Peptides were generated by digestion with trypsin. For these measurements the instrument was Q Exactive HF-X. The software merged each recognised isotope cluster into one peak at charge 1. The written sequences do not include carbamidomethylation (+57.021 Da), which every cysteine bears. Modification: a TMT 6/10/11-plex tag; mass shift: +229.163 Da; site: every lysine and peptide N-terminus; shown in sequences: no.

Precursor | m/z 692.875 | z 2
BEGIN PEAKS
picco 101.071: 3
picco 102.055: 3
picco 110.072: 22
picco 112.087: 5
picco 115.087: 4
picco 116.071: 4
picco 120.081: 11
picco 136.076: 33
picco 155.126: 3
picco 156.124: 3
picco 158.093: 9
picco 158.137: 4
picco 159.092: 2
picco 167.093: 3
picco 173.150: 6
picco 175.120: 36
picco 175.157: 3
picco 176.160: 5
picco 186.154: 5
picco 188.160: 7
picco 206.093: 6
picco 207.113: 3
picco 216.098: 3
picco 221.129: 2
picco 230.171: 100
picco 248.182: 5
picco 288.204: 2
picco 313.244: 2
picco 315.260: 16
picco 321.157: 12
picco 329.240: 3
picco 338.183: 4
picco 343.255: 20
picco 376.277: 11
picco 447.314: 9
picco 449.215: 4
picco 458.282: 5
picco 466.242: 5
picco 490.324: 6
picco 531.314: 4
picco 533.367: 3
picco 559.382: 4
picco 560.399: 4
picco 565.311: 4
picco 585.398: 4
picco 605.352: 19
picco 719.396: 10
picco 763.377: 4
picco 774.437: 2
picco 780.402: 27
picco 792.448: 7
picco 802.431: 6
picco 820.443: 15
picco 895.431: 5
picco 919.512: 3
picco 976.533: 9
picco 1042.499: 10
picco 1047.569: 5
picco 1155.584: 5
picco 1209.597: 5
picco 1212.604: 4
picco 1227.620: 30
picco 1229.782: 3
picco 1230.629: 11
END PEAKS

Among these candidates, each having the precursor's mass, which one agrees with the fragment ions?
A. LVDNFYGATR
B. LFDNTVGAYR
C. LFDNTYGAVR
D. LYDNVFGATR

B: LFDNTVGAYR. A count of matched b and y ions gives 3 for A, 15 for B, 10 for C and 3 for D.

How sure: 0.99
Interpreted peaks:
y1 +R	175.12
y2 +Y	338.18
y4 +GA	466.24
y5 +V	565.31
y7 +NT	780.40
y8 +D	895.43
y9 +F	1042.50
b1 +L	343.26
b2 +F	490.32
b3 +D	605.35
b4 +N	719.40
b5 +T	820.44
b6 +V	919.51
b7 +G	976.53
b8 +A	1047.57
y1-NH3	158.09
y2-NH3	321.16
y4-NH3	449.22
y7-NH3	763.38
b5-H2O	802.43
a1	315.26
a5	792.45
internal NT	216.10
Imm-R-NH3	112.09
Imm-F	120.08
Imm-Y	136.08
whole tag	230.17